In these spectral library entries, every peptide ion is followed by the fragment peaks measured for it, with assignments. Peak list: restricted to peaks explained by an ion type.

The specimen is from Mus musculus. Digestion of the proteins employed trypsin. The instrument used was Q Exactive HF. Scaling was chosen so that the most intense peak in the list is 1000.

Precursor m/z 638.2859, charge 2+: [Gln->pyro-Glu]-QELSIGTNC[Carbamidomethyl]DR
[
175.119|427 (y1)
213.087|44 (a2)
241.082|86 (b2)
290.145|72 (y2)
326.171|71 (a3)
354.166|150 (b3)
423.187|329 (b4-18)
433.148|58 (y3-17)
441.196|134 (b4)
450.179|60 (y3)
547.193|59 (y4-17)
564.219|104 (y4)
665.268|124 (y5)
704.279|243 (y6-18)
722.288|1000 (y6)
817.360|40 (y7-18)
835.373|135 (y7)
904.404|29 (y8-18)
922.409|89 (y8)
]
Reliability: 99%

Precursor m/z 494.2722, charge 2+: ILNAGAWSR
[
158.092|262 (y1-17)
159.092|233 (W immonium)
175.119|846 (y1)
199.181|862 (a2)
227.176|269 (b2)
243.109|275 (NAG internal)
314.146|105 (NAGA internal)
341.219|101 (b3)
345.156|55 (AWS internal)
431.202|123 (y3-17)
448.229|128 (y3)
519.268|65 (y4)
576.289|474 (y5)
647.327|370 (y6)
743.362|40 (y7-18)
744.337|152 (y7-17)
761.368|1000 (y7)
857.432|55 (y8-17)
874.453|228 (y8)
]
Reliability: 99%